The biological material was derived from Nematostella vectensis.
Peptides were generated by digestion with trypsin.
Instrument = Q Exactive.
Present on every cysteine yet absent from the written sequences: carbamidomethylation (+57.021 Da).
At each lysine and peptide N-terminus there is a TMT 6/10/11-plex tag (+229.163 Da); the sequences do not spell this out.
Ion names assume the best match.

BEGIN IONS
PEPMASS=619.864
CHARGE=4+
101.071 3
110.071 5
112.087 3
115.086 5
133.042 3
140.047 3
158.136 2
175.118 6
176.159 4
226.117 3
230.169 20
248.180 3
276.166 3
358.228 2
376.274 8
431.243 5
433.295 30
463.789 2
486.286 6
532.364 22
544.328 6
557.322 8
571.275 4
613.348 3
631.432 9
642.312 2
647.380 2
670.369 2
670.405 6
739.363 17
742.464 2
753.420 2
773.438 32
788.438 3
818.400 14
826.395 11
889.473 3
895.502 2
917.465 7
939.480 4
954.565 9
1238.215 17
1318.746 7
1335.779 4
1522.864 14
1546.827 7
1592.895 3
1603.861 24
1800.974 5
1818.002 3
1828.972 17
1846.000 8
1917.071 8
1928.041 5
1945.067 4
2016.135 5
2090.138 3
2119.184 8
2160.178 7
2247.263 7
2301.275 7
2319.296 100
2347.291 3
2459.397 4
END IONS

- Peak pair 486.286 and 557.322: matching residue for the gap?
  A difference of 71.036 is observed; it matches alanine (A), residue mass 71.037.

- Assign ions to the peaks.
  y1 376.27; y2 433.30; y3 532.36; y4 631.43; y12 1522.86; b1 358.23; b2 486.29; b3 557.32; b4 670.41; b6 954.57; b9 1335.78; b14 1846.00; b15 1945.07; y5-NH3 742.46; y12-NH3^2+ 753.42; y14-NH3^2+ 895.50; b9-NH3 1318.75; b11-H2O^2+ 773.44; b12-NH3 1603.86; b14-NH3 1828.97; b15-NH3 1928.04; a14 1818.00; a15 1917.07; int(PQ) 226.12; Q immonium 101.07; R-NH3 immonium 112.09; intact tag 230.17

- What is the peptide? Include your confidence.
  QQALQRPQRPMGPQVVGK
Match confidence: very strong
Runners-up: none in contention

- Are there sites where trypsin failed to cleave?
  No.

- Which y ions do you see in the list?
  y1, y2, y3, y4 and y12.

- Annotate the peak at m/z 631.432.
  The signal at m/z 631.432 corresponds to y4, namely the last 4 residues (VVGK), charge 1+.

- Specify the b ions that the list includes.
  b1, b2, b3, b4, b6, b9, b14 and b15.